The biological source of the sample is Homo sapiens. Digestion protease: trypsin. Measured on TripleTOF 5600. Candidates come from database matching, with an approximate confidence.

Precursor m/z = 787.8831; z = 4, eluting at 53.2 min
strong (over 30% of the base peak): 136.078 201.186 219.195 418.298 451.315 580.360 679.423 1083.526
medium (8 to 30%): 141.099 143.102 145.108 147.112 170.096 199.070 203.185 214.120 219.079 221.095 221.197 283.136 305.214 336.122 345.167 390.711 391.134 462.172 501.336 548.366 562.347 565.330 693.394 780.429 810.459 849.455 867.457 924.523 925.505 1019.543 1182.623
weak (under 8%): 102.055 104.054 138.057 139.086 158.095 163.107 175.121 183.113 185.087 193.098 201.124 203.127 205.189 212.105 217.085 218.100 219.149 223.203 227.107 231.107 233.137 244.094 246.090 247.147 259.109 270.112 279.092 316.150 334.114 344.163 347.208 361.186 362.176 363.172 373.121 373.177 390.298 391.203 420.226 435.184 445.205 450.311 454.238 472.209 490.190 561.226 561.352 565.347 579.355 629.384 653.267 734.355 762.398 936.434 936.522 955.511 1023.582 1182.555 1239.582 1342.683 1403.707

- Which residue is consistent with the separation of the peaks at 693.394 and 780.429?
  The gap equals 87.035 and corresponds to serine (S), which has a residue mass of 87.032.

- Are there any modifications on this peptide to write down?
  Yes, list an iTRAQ 8-plex tag on the N-terminus, oxidation on M2, oxidation on M13 and an iTRAQ 8-plex tag on K23.

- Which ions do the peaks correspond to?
  y1 = 451.315 | y2 = 580.360 | y3 = 679.423 | y4 = 810.459 | y5 = 924.523 | y6 = 1023.582 | y9 = 1342.683 | b1 = 418.298 | b2 = 565.330 | b3 = 693.394 | b4 = 780.429 | b5 = 867.457 | b7 = 1083.526 | y2-H2O = 562.347 | y5-NH3²⁺ = 454.238 | b2-CH4SO = 501.336 | b4-H2O = 762.398 | b5-H2O = 849.455 | a1 = 390.298 | int VN = 214.120 | int AM(ox) = 219.079 | int AGD = 244.094 | int NM = 246.090 | int SEV = 316.150 | int FVN = 361.186 | int VGYD = 435.184 | E immonium = 102.055 | M immonium = 104.054 | Y immonium = 136.078 | intact tag = 305.214

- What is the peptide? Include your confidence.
  (itraq8)-IM(ox)QSSSEVGYDAM(ox)AGDFVNMVEK(itraq8)
Probability: 0.99

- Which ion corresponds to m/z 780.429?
  m/z 780.429 is assigned as b4, that is, the first 4 residues (IMQS), charge 1+.

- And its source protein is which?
  60 kDa heat shock protein, mitochondrial (HSPD1, P10809), residues 494 to 516.

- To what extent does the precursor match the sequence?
  With a calculated m/z of 787.8829, the error comes to +0.3 ppm.

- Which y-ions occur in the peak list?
  y1, y2, y3, y4, y5, y6 and y9.